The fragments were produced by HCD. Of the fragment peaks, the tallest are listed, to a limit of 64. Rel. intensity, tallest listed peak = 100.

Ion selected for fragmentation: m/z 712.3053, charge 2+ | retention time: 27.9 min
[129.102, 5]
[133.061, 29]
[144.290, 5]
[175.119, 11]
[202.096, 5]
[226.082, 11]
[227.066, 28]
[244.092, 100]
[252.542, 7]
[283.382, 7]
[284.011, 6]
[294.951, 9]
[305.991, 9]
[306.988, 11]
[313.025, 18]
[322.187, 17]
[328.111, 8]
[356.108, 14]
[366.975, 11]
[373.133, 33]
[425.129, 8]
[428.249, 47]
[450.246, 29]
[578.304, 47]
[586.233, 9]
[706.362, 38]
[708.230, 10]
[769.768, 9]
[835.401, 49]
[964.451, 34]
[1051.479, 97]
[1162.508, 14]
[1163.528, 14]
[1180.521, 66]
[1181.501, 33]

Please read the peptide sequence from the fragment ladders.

The 2+ precursor at m/z 712.3053 corresponds to a neutral mass of 1422.596 Da.

y series read C-terminus first; origin at water plus a proton (19.018):
y1 175.119: +156.101 = R
y2 322.187: +147.068 = F
y3 450.246: +128.059 = Q
y4 578.304: +128.058 = Q
y5 706.362: +128.058 = Q
y6 835.401: +129.039 = E
y7 964.451: +129.050 = E
y8 1051.479: +87.028 = S
y9 1180.521: +129.042 = E
Whole peptide (MH+) minus the last y ion: 243.08 = perhaps D + Q, or E + N, or G + W (order unknown)

The b ladder begins at 1.007 (a proton) and is read from the N-terminus:
b2 244.092: +243.085 = perhaps D + Q, or E + N, or G + W (order unknown)
b3 373.133: +129.041 = E

These steps get as far as <gap 243.085>ESEEQQQFR, leaving the gaps open.

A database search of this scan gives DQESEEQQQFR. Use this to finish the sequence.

243.085 = DQ (calculated 243.086)
The peptide's calculated mass is 1422.601 Da.

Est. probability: 99%
Annotated peaks:
b2 244.092
y8 1051.479
y9 1180.521
y6 835.401
y4 578.304
y5 706.362
y7 964.451
b3 373.133
y3 450.246
b2-17 227.066
y2 322.187
b3-17 356.108
y9-18 1162.508
b2-18 226.082
y1 175.119